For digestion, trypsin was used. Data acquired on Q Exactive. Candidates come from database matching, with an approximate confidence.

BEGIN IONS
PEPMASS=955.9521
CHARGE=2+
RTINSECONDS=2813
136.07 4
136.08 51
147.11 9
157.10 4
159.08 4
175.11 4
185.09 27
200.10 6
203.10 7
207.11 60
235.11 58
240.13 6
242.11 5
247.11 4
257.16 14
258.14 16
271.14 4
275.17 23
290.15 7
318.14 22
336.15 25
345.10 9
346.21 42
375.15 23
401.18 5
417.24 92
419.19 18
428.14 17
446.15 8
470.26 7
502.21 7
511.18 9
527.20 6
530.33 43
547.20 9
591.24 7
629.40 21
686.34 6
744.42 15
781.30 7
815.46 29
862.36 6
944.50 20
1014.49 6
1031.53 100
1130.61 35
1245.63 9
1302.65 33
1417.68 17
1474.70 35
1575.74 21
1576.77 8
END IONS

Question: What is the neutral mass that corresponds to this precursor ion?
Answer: 1909.890 Da, which is the difference m/z − 1.00728 multiplied by 2.

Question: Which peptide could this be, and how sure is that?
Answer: {"AYTTGDGDVSEADVIAAQK": 0.99}

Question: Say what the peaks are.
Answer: 1031.53 [y10], 417.24 [y4], 207.11 [a2], 235.11 [b2], 136.08 [imm(Y)], 530.33 [y5], 346.21 [y3], 1130.61 [y11], 1474.70 [y15], 1302.65 [y13], 815.46 [y8], 185.09 [int(TT-H2O)], 336.15 [b3], 275.17 [y2], 375.15 [int(TTGD)], 318.14 [b3-H2O], 1575.74 [y16], 629.40 [y6], 944.50 [y9], 419.19 [b4-H2O], 1417.68 [y14], 258.14 [y2-NH3], 744.42 [y7], 257.16 [y2-H2O], 147.11 [y1], 345.10 [int(GDGD)], 1245.63 [y12], 591.24 [b6-H2O], 781.30 [b8], 203.10 [int(TT)], 200.10 [int(AQ)], 862.36 [b9-H2O], 159.08 [int(TG)], 271.14 [int(AAQ)], 175.11 [int(TT-CO)]

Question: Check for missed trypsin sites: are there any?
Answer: The peptide contains none.

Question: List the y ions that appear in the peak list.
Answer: y1, y2, y3, y4, y5, y6, y7, y8, y9, y10, y11, y12, y13, y14, y15 and y16.